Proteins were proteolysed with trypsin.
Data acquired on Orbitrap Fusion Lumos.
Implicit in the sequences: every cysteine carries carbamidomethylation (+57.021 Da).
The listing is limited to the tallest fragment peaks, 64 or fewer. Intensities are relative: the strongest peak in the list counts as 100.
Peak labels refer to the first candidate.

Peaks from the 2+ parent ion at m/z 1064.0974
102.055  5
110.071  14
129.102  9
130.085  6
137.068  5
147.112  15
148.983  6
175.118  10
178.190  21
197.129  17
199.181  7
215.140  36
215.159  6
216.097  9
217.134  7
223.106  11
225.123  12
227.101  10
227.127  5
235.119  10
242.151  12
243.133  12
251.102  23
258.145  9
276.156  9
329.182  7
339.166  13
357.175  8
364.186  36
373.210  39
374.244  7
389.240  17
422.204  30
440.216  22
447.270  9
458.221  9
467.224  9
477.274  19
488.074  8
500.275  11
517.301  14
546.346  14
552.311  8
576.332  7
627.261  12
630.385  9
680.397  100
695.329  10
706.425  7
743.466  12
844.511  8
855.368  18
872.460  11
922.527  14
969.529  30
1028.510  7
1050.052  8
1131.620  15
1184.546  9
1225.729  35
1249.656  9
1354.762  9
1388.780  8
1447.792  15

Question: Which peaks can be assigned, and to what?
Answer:
147.112	y1 +K
276.156	y2 +E
373.210	y3 +P
680.397	y6 +PPL
1225.729	y11
1388.780	y12 +Y
251.102	b2 +SY
364.186	b3 +L
477.274	b4 +L
576.332	b5 +V
1249.656	b10
1447.792	b12 +VV
129.102	y1-H2O
130.085	y1-NH3
258.145	y2-H2O
223.106	a2
447.270	int PHIV
102.055	imm E
110.071	imm H

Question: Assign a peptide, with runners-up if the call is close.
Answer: SYLLVYYPHIVVPPLPEK
ID confidence: 0.99

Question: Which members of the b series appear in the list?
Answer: b2, b3, b4, b5, b10 and b12.

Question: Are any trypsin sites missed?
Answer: None.

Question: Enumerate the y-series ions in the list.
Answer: y1, y2, y3, y6, y11 and y12.

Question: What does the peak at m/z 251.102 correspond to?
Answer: m/z 251.102 represents b2, namely the first 2 residues (SY), charge 1+.